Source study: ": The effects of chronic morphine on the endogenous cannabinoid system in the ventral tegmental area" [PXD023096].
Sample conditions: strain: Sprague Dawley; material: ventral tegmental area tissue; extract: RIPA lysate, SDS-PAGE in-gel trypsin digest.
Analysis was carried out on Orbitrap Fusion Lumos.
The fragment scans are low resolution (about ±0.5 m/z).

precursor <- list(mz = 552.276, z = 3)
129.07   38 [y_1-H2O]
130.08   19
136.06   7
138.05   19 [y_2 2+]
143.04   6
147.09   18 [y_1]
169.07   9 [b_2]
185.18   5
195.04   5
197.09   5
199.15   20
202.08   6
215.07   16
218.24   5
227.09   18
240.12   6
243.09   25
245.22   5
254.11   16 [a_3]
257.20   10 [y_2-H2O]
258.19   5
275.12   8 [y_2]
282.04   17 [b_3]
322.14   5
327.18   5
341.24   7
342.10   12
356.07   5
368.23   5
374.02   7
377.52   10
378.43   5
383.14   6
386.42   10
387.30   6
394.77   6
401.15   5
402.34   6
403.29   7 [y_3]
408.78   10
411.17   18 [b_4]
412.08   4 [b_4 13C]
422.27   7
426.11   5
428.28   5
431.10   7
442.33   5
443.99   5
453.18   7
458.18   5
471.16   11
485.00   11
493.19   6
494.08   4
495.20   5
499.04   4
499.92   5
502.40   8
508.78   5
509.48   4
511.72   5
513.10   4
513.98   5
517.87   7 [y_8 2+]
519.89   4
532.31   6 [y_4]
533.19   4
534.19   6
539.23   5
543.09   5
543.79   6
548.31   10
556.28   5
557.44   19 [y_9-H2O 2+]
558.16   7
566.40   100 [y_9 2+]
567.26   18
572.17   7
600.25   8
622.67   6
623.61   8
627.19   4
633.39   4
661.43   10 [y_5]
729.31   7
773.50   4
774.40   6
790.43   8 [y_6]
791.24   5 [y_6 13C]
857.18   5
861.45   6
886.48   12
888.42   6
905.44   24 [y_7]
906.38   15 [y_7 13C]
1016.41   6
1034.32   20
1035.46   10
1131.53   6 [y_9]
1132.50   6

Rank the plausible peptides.
[Dehydrated]-EGLELPEDEEEKKK (secure, 99%)

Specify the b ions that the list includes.
b2, b3 and b4.

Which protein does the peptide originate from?
Heat shock protein HSP 90-alpha (Hsp90aa1, P82995), residues 548 to 561; it is shared, with other genes numbering 1.